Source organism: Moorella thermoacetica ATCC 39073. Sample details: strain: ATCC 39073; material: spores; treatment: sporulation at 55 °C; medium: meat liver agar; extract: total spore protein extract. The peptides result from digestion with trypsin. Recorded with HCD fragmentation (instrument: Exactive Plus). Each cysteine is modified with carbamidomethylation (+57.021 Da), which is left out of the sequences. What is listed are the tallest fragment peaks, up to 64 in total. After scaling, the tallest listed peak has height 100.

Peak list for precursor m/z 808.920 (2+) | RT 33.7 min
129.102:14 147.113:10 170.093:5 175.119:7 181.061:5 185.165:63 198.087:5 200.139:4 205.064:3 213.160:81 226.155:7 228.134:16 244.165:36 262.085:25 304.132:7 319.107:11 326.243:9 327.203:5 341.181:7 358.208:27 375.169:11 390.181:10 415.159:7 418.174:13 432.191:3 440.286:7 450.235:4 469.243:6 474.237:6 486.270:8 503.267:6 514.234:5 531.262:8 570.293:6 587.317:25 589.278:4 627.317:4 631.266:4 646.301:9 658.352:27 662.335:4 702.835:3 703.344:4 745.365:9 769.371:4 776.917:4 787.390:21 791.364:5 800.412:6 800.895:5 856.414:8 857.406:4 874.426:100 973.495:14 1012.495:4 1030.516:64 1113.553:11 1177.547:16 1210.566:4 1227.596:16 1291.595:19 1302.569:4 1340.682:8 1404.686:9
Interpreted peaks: 147.113 y1 +K, 244.165 y2 +P, 358.208 y3 +N, 486.270 y4 +Q, 658.352 y6 +AT, 787.390 y7 +E, 874.426 y8 +S, 973.495 y9 +V, 1177.547 y11 +M(ox)G, 589.278 y11++, 1291.595 y12 +N, 646.301 y12++, 1404.686 y13 +I, 702.835 y13++, 213.160 b2 +IV, 326.243 b3 +I, 440.286 b4 +N, 587.317 b5 +M(ox), 1030.516 b10, 129.102 y1-H2O, 226.155 y2-H2O, 341.181 y3-NH3, 469.243 y4-NH3, 856.414 y8-H2O, 857.406 y8-NH3, 1227.596 y12-CH4SO, 1340.682 y13-CH4SO, 570.293 b5-NH3, 627.317 b6-NH3, 1113.553 b11-H2O, 185.165 a2, 776.917 parent-CH4SO++, 800.412 parent-NH3++, 200.139 int(IN-CO), 205.064 int(M(ox)G), 228.134 int(IN), 262.085 int(NM(ox)), 304.132 int(M(ox)GV), 319.107 int(NM(ox)G), 327.203 int(VIN), 375.169 int(INM(ox)), 418.174 int(NM(ox)GV), 432.191 int(INM(ox)G), 474.237 int(VINM(ox))
Best match: IVINM(ox)GVSEATQNPK
Confidence: confident
Next best: none close
Mods: oxidation on M5
Chemical formula: C68H117N19O24S
Monoisotopic mass: 1615.8240 Da
Bond coverage: 13 of 14